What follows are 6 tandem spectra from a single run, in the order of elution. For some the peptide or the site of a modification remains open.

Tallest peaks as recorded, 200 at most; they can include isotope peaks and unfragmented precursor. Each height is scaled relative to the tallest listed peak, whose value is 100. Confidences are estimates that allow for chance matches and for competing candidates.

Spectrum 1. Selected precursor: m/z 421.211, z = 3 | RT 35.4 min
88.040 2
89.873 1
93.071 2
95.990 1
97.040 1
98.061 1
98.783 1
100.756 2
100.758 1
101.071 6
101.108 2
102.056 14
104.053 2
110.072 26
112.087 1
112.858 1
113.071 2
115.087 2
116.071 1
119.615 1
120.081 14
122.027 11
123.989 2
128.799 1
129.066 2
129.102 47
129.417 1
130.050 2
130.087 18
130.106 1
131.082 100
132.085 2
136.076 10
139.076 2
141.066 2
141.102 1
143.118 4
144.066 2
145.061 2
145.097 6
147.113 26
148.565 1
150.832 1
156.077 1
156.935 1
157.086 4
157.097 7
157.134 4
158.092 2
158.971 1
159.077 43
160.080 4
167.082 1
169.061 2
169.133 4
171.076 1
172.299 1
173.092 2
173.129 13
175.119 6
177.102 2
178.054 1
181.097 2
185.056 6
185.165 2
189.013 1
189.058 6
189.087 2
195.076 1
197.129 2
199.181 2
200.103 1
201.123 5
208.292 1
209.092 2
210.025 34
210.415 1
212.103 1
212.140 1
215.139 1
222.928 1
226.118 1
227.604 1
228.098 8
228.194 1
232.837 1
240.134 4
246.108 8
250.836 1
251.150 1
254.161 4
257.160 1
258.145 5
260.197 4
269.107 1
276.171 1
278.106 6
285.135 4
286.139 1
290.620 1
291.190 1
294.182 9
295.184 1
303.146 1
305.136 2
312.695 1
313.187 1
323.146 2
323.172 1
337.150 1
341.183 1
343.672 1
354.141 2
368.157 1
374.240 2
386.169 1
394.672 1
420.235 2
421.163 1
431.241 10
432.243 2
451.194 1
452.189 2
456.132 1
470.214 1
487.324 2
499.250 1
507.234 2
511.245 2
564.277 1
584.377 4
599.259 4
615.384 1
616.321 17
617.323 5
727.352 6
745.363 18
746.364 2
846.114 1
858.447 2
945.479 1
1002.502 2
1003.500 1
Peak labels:
- 147.113: y1
- 294.182: y2
- 431.241: y3
- 616.321: y5
- 745.363: y6
- 858.447: y7
- 945.479: y8
- 1002.502: y9
- 159.077: b2
- 129.102: y1-18
- 130.087: y1-17
- 276.171: y2-18
- 727.352: y6-18
- 141.066: b2-18
- 386.169: b5-18
- 499.250: b6-18
- 131.082: a2
- 145.061: internal-GS
- 145.097: internal-AT-28
- 173.092: internal-AT
- 173.129: internal-SL-28
- 201.123: internal-SL
- 228.098: internal-TGS-18
- 240.134: internal-GSL-18
- 246.108: internal-TGS
- 258.145: internal-GSL
- 285.135: internal-HF
- 323.146: internal-GQH
- 452.189: internal-EGQH
- 470.214: internal-GQHF
- 101.071: immonium Q
- 101.108: immonium K
- 102.056: immonium E
- 110.072: immonium H
- 120.081: immonium F
- 132.085: a2+i
- 160.080: b2+i
- 286.139: internal-HF+i
- 295.184: y2+i
- 432.243: y3+i
- 617.323: y5+i
- 746.364: y6+i
- 1003.500: y9+i
Assignment: SATGSLEGQHFK
Confidence: firm, 99%
Molecular formula: C54H84N16O19
Measured neutral mass: 1260.611 Da
Residues the ladder does not order: S1-A2, G8-Q9

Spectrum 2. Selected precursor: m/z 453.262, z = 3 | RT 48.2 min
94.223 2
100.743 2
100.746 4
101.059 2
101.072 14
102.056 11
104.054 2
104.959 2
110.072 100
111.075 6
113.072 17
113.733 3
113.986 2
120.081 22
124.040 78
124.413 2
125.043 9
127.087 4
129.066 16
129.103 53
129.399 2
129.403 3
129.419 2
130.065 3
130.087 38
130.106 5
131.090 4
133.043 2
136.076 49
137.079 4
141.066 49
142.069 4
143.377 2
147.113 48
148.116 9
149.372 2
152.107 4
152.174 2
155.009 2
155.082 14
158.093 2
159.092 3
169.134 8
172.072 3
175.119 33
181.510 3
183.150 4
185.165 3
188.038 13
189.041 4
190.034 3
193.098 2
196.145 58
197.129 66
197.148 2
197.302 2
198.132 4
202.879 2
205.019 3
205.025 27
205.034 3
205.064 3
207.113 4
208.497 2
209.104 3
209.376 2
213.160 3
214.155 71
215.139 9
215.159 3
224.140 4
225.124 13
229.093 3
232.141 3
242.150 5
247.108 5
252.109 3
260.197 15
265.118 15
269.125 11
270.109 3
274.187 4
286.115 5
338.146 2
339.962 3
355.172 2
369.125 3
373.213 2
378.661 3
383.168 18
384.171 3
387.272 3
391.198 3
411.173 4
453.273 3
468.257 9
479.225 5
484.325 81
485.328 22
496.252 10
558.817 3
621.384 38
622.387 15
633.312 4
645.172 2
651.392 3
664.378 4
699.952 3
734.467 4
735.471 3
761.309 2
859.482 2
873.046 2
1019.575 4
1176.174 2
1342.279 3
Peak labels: none made
Assignment: unknown
Measured neutral mass: 1356.764 Da

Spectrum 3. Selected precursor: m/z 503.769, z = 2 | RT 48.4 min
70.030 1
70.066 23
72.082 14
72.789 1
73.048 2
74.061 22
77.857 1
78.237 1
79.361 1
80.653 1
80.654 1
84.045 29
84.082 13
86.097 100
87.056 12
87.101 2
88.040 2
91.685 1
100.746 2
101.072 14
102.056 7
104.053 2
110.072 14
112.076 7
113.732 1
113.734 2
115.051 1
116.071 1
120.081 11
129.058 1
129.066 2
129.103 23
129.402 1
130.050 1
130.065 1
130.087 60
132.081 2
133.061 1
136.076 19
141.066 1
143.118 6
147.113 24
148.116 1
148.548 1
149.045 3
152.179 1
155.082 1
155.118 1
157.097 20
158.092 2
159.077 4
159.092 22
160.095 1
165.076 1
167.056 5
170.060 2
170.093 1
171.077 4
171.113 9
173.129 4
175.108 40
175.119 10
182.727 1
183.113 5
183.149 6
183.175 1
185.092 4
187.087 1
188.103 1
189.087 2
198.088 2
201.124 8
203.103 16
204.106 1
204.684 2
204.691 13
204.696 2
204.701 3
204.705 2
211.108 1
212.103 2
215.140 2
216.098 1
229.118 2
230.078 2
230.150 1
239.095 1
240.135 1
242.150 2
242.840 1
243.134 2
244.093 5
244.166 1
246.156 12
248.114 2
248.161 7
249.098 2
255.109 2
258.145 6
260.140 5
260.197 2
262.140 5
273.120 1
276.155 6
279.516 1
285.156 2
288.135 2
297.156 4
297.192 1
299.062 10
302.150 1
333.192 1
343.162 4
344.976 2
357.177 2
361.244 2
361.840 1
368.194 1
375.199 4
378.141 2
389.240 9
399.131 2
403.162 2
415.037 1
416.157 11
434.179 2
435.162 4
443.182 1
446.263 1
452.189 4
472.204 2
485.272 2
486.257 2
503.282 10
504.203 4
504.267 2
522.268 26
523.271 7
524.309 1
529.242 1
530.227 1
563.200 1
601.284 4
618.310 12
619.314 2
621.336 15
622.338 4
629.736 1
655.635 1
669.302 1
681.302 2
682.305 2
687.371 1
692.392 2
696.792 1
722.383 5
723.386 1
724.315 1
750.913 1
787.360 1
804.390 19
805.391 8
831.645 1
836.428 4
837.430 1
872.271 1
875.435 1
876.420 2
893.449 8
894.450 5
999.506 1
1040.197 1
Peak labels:
- 175.119: y1
- 246.156: y2
- 375.199: y3
- 522.268: y4
- 621.336: y5
- 722.383: y6
- 836.428: y7
- 893.449: y8
- 171.113: b2
- 285.156: b3
- 485.272: b5
- 158.092: y1-17
- 875.435: y8-18
- 876.420: y8-17
- 368.194: b4-18
- 143.118: a2
- 255.109: internal-GNT-18
- 273.120: internal-GNT
- 72.082: immonium V
- 74.061: immonium T
- 84.045: immonium E-18
- 86.097: immonium L/I
- 87.056: immonium N
- 102.056: immonium E
- 120.081: immonium F
- 87.101: immonium L/I+i
- 523.271: y4+i
- 622.338: y5+i
- 723.386: y6+i
- 837.430: y7+i
- 894.450: y8+i
Assignment: LGNTVFEAR
Confidence: fair, 75%
Measured neutral mass: 1005.523 Da

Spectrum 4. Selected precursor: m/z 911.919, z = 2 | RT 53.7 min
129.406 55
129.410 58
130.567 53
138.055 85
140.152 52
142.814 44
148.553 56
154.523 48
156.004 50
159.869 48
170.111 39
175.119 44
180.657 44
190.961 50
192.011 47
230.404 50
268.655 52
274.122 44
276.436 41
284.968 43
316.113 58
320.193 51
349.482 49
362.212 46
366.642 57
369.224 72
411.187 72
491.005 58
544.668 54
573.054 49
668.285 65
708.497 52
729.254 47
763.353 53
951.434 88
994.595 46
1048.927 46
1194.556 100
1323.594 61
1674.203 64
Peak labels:
- 175.119: y1
- 369.224: y3
- 763.353: y6
- 951.434: y8
- 1194.556: y11
- 1323.594: y12
- 316.113: b3
- 411.187: b4-18
- 668.285: b7-18
Assignment: EGEIAQ[Deamidated]GSVTSAYC[Carbamidomethyl]PPR
Confidence: fair, 70%
Measured neutral mass: 1821.823 Da

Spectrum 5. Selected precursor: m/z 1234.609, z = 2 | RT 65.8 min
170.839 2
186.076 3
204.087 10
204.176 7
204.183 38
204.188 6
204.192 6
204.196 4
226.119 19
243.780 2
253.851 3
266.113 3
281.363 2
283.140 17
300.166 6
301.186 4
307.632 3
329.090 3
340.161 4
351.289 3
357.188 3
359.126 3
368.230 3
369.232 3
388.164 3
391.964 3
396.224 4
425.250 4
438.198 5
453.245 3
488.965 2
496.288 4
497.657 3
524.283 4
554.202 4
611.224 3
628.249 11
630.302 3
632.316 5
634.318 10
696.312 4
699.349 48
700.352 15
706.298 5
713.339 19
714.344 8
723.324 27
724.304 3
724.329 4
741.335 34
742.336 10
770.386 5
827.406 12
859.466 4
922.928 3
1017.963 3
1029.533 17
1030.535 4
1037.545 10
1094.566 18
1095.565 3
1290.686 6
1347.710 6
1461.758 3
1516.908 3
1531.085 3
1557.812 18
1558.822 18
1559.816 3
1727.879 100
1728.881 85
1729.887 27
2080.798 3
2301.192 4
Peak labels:
- 301.186: y3
- 699.349: y7
- 770.386: y8
- 827.406: y9
- 1037.545: y11
- 1094.566: y12
- 1290.686: y14
- 1347.710: y15
- 1557.812: y17
- 1727.879: y19
- 628.249: b7
- 741.335: b8
- 554.202: b6-17
- 611.224: b7-17
- 723.324: b8-18
- 724.304: b8-17
- 713.339: a8
- 226.119: internal-PQ
- 283.140: internal-GPQ
- 340.161: internal-GPQG
- 396.224: internal-PQGI
- 438.198: internal-P[Oxidation]GPP[Oxidation]G
- 700.352: y7+i
- 714.344: a8+i
- 724.329: b8-18+i
- 742.336: b8+i
- 1095.565: y12+i
- 1558.822: y17+i
- 1559.816: y17+2i
- 1728.881: y19+i
- 1729.887: y19+2i
Assignment: GC[Carbamidomethyl]AGPQGIP[Oxidation]GPP[Oxidation]GPVGPLGAP[Oxidation]GPMGPK
Confidence: speculative, 20%
Other possibilities: GC[Carbamidomethyl]AGPQGIP[Oxidation]GPP[Oxidation]GPVGPLGAPGPM[Oxidation]GPK (speculative, 15%)
The fragments leave the site open.
Measured neutral mass: 2467.203 Da

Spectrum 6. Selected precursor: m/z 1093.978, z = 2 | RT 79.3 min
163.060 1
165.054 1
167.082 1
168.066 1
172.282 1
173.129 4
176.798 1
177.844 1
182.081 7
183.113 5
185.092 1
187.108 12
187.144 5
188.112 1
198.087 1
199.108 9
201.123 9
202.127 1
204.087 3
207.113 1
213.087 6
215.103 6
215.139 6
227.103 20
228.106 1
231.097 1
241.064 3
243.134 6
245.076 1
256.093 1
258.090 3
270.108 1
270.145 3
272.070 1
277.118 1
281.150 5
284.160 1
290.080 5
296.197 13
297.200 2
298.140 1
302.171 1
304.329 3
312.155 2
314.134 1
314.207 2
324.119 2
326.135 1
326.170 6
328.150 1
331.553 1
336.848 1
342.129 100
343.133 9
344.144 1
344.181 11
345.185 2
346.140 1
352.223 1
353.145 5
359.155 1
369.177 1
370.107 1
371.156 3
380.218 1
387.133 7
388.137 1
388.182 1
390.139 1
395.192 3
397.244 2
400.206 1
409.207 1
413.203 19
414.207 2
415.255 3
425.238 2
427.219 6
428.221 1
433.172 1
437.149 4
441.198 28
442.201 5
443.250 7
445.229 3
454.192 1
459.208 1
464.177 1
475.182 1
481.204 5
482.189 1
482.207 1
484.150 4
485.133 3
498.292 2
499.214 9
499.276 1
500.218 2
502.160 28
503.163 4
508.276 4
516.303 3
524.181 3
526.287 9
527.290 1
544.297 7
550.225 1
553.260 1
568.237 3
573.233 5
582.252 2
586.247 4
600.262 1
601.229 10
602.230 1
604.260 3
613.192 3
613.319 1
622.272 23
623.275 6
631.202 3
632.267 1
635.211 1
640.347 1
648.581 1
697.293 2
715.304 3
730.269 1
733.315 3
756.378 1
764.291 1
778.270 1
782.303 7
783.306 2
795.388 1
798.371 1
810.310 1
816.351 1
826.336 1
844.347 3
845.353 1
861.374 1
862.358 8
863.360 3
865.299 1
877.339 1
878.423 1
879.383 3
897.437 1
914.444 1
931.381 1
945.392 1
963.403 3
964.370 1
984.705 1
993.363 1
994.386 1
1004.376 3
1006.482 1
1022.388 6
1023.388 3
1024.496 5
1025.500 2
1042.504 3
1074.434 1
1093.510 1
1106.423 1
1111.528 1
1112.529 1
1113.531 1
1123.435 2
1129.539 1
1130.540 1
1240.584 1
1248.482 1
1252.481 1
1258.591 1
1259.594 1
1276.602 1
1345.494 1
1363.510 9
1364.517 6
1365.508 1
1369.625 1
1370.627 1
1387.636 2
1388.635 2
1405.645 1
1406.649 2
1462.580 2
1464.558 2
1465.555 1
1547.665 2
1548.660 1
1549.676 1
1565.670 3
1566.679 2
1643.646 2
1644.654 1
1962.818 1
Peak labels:
- 182.081: y1
- 281.150: y2
- 622.272: y5
- 782.303: y6
- 1643.646: y14
- 201.123: b2
- 314.207: b3
- 443.250: b4
- 544.297: b5
- 756.378: b7
- 914.444: b9
- 1042.504: b10
- 1129.539: b11
- 1276.602: b12
- 1405.645: b13
- 1565.670: b14
- 604.260: y5-18
- 764.291: y6-18
- 183.113: b2-18
- 296.197: b3-18
- 425.238: b4-18
- 526.287: b5-18
- 795.388: b8-18
- 1024.496: b10-18
- 1111.528: b11-18
- 1258.591: b12-18
- 1387.636: b13-18
- 1547.665: b14-18
- 173.129: a2
- 415.255: a4
- 516.303: a5
- 270.108: internal-PDG
- 314.134: internal-TPD
- 324.119: internal-PED-18
- 326.135: internal-EDV-18
- 326.170: internal-TLE-18
- 328.150: internal-ETP
- 342.129: internal-PED
- 344.144: internal-EDV
- 344.181: internal-TLE
- 371.156: internal-TPDG
- 387.133: internal-EC[Carbamidomethyl]P
- 437.149: internal-FEC[Carbamidomethyl]
- 441.198: internal-PEDV
- 445.229: internal-TLET
- 499.214: internal-PDGTQ
- 502.160: internal-C[Carbamidomethyl]PED
- 524.181: internal-SFEC[Carbamidomethyl]
- 586.247: internal-PDGTQS
- 202.127: b2+i
- 297.200: b3-18+i
- 343.133: internal-PED+i
- 345.185: internal-TLE+i
- 388.137: internal-EC[Carbamidomethyl]P+i
- 442.201: internal-PEDV+i
- 500.218: internal-PDGTQ+i
- 503.163: internal-C[Carbamidomethyl]PED+i
- 527.290: b5-18+i
- 623.275: y5+i
- 783.306: y6+i
- 1025.500: b10-18+i
- 1112.529: b11-18+i
- 1113.531: b11-18+2i
- 1130.540: b11+i
- 1259.594: b12-18+i
- 1388.635: b13-18+i
- 1548.660: b14-18+i
- 1549.676: b14-18+2i
- 1566.679: b14+i
- 1644.654: y14+i
Assignment: VTLETPDGTQSFEC[Carbamidomethyl]PEDVY
Confidence: firm, 99%
Molecular formula: C94H139N21O37S
Measured neutral mass: 2185.941 Da
Residues the ladder does not order: V1-T2, P6-D7, G8-T9, P15-D17

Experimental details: Peptides were generated by digestion with trypsin. Measurements were performed with Q Exactive as the instrument.